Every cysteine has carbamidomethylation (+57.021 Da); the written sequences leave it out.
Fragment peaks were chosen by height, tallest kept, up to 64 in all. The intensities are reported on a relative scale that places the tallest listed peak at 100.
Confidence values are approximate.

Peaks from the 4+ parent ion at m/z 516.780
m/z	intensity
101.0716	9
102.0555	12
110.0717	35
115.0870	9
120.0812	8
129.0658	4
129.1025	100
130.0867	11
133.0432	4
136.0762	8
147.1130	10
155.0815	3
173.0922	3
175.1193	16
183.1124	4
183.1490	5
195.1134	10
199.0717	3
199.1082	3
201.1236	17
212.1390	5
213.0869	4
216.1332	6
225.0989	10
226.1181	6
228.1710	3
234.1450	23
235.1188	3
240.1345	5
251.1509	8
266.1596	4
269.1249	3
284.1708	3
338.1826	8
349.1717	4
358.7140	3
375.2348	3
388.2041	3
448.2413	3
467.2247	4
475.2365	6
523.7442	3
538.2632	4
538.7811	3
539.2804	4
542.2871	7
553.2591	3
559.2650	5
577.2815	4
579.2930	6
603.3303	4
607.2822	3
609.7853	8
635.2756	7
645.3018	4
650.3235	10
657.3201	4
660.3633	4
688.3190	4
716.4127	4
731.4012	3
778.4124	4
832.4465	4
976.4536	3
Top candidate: LKSHLHPFKEAAQEVDSK - high, 90%
Modifications: none
Molecular formula: C92H146N26O28
Calculated mass: 2063.0800 Da
Share of listed intensity explained: 52%
Cleavages seen: 8 of 17
From protein: Extracellular sulfatase Sulf-1 (SULF1, Q8IWU6)
Residues: 695-712
Taxon: Homo sapiens
Precursor neutral mass: 2063.091 Da
Labelled peaks: 147.1130 (y1+), 234.1450 (y2+), 349.1717 (y3+), 448.2413 (y4+), 577.2815 (y5+), 976.4536 (y9+), 579.2930 (y15+++), 716.4127 (b6+), 358.7140 (b6++), 129.1025 (y1-H2O+), 130.0867 (y1-NH3+), 216.1332 (y2-H2O+), 559.2650 (y5-H2O+), 688.3190 (y6-NH3+), 338.1826 (int. SHL), 101.0716 (imm(Q)), 102.0555 (imm(E)), 110.0717 (imm(H)), 120.0812 (imm(F))

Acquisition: Sampled organism(s): Homo sapiens. The peptides come from proteins digested with trypsin. The peptide ions were fragmented by HCD.